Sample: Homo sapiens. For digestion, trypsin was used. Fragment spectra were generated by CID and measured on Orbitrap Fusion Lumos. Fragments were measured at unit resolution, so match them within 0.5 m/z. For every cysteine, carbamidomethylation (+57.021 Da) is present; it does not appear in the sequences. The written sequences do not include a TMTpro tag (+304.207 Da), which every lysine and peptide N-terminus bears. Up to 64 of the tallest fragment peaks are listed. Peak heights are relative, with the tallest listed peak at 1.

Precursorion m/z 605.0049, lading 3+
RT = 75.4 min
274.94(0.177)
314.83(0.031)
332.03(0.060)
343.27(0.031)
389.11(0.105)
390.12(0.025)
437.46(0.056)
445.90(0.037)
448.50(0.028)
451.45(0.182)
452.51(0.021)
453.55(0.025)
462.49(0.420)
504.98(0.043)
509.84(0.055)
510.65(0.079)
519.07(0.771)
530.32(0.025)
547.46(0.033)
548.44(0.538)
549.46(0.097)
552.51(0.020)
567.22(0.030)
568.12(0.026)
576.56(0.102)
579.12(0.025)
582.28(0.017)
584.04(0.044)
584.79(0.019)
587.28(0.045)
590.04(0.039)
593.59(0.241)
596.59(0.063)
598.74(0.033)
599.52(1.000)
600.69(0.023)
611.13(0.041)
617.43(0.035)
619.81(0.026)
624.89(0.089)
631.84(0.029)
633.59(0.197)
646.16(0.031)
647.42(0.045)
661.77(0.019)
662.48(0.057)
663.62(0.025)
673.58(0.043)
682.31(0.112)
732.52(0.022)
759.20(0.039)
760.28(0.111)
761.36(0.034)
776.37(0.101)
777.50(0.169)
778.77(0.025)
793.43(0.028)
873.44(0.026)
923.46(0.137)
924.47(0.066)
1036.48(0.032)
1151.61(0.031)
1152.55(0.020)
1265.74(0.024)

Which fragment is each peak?
274.94 y2++ | 389.11 b4++ or y4++ | 445.90 y5++ | 451.45 y1+ | 452.51 y1+ M+1 | 462.49 b5++ | 519.07 b6++ | 548.44 y2+ | 549.46 y2+ M+1 | 576.56 b7++ | 584.04 y7++ | 633.59 b8++ | 647.42 b3+ | 662.48 y3+ | 663.62 y3+ M+1 | 682.31 b9++ | 776.37 b4+ | 777.50 y4+ | 923.46 b5+ | 924.47 b5+ M+1 | 1036.48 b6+ | 1151.61 b7+ | 1152.55 b7+ M+1 | 1265.74 b8+

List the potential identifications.
DVQEFIDNPK
Estimated confidence: near certain
Close rivals: n/a

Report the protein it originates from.
Mitochondrial chaperone BCS1 (BCS1L, Q9Y276), residues 204 to 213.

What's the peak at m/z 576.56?
m/z 576.56 is labelled b7++, which refers to the first 7 residues (DVQEFID), charge 2+.

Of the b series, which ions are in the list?
b3, b4, b5, b6, b7, b8 and b9.

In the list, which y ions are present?
y1, y2, y3, y4, y5 and y7.